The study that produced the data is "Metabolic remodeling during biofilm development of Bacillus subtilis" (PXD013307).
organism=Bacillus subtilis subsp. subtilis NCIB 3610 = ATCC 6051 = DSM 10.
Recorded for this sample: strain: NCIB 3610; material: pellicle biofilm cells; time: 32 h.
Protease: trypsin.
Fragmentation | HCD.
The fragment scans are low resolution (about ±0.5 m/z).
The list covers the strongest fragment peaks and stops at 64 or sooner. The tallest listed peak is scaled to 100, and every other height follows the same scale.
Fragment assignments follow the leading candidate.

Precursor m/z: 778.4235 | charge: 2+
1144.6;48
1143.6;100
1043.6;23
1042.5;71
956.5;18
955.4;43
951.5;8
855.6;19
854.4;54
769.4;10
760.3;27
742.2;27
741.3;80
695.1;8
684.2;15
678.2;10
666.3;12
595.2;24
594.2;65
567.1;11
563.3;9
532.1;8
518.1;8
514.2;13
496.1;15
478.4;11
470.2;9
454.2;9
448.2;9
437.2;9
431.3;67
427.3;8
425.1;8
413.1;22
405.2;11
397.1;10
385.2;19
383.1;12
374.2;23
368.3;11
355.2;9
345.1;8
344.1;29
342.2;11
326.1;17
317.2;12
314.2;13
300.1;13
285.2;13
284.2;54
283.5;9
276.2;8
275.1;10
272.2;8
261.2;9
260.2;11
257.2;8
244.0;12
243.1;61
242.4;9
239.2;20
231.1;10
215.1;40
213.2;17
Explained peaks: y2 +IK 260.2, y3 +G 317.2, y4 +G 374.2, y5 +G 431.3, y6 +Y 594.2, y7 +F 741.3, y8 +L 854.4, y9 +T 955.4, y9 2+ 478.4, y10 +S 1042.5, y11 +T 1143.6, b3 +AVL 284.2, b4 +E 413.1, b5 +T 514.2, y2-NH3 243.1, y3-NH3 300.1, a4 385.2, b7-H2O or y13-H2O 2+ 684.2, p-H2O 2+ 769.4, y6 iso1 595.2, y7 iso1 742.2, y8 iso1 855.6, y9 iso1 956.5, y10 iso1 1043.6, y11 iso1 1144.6
Candidates:
1) AVLETSTLFYGGGIK (0.99)
Elemental formula: C72H114N16O22
Mass error: +2.0 ppm
Intensity explained: 65%
Bond coverage: 11 of 14
Source protein: Heptaprenylglyceryl phosphate synthase (pcrB, O34790)
Location: 176-190
Species: Bacillus subtilis
Measured neutral mass: 1554.832 Da